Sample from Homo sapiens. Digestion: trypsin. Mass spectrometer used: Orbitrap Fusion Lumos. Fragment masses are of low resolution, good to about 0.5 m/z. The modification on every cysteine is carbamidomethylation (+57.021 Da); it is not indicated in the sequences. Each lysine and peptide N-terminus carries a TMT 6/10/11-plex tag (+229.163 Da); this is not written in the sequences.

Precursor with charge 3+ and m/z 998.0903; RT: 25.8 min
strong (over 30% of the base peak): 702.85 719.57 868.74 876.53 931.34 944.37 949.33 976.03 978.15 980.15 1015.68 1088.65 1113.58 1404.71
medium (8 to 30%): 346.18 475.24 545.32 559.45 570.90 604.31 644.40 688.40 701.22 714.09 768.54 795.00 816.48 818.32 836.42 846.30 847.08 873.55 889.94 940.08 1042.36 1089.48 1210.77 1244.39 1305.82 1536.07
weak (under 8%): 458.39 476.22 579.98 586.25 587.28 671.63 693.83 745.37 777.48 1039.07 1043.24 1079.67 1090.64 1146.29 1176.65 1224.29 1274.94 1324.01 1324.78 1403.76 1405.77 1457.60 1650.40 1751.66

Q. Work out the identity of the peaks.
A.
346.18  y3 +NGR
475.24  y4 +E
604.31  y5 +E
719.57  y6 +D
818.32  y7 +V
1042.36  y9 +GS[Phospho]
1113.58  y10 +A
1457.60  y13 +DTQ
795.00  y14++ +M
559.45  b3 +DTL
688.40  b4 +E
745.37  b5 +G
816.48  b6 +A
873.55  b7 +G
545.32  b9++ +DT
1176.65  b10 +S
1305.82  b11 +E
1404.71  b12 +V
702.85  b12++
768.54  b13++ +M
1751.66  b15 +DT
876.53  b15++
976.03  b17++ +QA
1324.01  b23++
458.39  y4-NH3
586.25  y5-H2O
701.22  y6-H2O
944.37  y9-H3PO4
1015.68  y10-H3PO4
931.34  b16-H2O++
1039.07  b19-H3PO4++
1146.29  b21-H3PO4++
1210.77  b22-H3PO4++
476.22  y4 isotope
1043.24  y9 isotope
1405.77  b12 isotope

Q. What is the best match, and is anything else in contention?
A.
- DTLEGAGDTSEVMDTQAGS[Phospho]VDEENGR	99%

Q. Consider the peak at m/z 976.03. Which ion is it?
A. Identity of m/z 976.03: b17++ - the first 17 residues (DTLEGAGDTSEVMDTQA), charge 2+.